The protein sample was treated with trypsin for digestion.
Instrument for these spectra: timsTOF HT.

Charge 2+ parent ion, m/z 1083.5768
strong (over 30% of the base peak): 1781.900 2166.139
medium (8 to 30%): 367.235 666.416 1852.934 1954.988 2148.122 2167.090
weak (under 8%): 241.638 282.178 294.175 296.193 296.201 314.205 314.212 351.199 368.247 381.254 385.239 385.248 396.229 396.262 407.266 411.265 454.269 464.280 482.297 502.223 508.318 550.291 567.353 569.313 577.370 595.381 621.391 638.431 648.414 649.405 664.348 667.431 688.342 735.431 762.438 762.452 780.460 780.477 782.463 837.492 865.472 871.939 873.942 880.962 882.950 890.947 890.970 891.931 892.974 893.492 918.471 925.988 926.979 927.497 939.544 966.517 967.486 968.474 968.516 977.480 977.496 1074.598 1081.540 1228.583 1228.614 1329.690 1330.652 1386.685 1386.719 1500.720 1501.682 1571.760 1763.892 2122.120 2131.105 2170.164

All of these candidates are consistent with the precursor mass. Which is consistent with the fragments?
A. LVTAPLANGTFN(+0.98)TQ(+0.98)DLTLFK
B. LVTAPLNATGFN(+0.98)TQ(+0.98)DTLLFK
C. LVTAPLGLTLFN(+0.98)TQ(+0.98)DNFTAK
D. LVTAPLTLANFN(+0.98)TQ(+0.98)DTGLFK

The answer is A, LVTAPLANGTFN(+0.98)TQ(+0.98)DLTLFK. Match counts for b and y ions: 21 for A, 17 for B, 9 for C and 11 for D.

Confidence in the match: 0.98
Peak identities: b3-18 at 296.19, b3 at 314.21, b4-18 at 367.24, b4 at 385.25, y3 at 407.27, b5-18 at 464.28, b5 at 482.30, y4 at 508.32, b6-18 at 577.37, b6 at 595.38, y5 at 621.39, b7-18 at 648.41, b7 at 666.42, b8-18 at 762.45, b8 at 780.46, b9 at 837.49, y7 at 865.47, y16-17^2 at 882.95, y17-17^2 at 918.47, y17^2 at 926.98, y8 at 966.52, y18^2 at 977.50, y9 at 1081.54, y10 at 1228.61, y12 at 1386.69, y13 at 1500.72, y14 at 1571.76, y16-18 at 1763.89, y16 at 1781.90, y17 at 1852.93, precursor at 2166.14